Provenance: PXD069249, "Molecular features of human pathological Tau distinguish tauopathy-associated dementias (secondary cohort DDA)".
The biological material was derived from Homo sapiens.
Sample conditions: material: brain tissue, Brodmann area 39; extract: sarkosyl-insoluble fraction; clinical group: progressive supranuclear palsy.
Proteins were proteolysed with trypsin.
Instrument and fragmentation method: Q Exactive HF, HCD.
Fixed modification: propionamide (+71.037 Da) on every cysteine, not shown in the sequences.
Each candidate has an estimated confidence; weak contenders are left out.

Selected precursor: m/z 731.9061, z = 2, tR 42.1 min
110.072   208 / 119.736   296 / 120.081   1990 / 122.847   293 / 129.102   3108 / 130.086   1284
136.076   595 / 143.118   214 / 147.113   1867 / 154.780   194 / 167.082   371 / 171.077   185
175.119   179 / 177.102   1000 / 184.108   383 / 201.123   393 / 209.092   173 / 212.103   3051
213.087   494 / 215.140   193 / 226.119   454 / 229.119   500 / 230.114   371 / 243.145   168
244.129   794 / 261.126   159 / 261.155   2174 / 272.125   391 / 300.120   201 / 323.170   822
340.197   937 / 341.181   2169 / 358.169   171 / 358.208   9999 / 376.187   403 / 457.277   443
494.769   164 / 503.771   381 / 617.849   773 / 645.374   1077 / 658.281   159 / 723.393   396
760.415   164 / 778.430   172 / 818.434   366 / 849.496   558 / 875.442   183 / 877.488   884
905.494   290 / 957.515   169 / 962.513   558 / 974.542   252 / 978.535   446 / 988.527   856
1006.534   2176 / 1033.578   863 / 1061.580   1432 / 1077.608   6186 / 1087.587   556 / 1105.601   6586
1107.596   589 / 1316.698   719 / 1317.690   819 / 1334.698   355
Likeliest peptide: LDFLRPYTVPNK - almost certain
Modified residues: none
Molecular formula: C69H107N17O18
Theoretical neutral mass: 1461.7980 Da
Precursor mass error: -0.2 ppm
From protein: Proteasome subunit beta type-7 (PSMB7, Q99436)
Protein positions: 226-237
Protein's organism: Homo sapiens
Observed mass: 1461.798 Da
Order not shown by the fragments: L1-D2, P6-Y7
Peak assignments: 358.208: y(3)+, 1105.601: b(9)+, 1077.608: a(9)+, 129.102: y(1)-H2O+, 212.103: internal PN, 1006.534: b(8)+, 261.155: y(2)+, 341.181: y(3)-NH3+, 120.081: immonium F, 147.113: y(1)+, 130.086: y(1)-NH3+, 645.374: b(5)+, 340.197: y(3)-H2O+, 877.488: a(7)+, 988.527: b(8)-H2O+, 1317.690: b(11)+ isotope, 244.129: y(2)-NH3+, 617.849: y(10)++, 1316.698: b(11)+, 136.076: immonium Y, 1087.587: b(9)-H2O+, 229.119: b(2)+, 978.535: a(8)+, 457.277: y(4)+, 376.187: b(3)+, 723.393: parent-NH3++, 201.123: a(2)+, 184.108: internal PN-CO, 503.771: b(8)++, 818.434: y(7)+, 905.494: b(7)+, 974.542: y(8)+, 957.515: y(8)-NH3+, 243.145: y(2)-H2O+, 494.769: b(8)-H2O++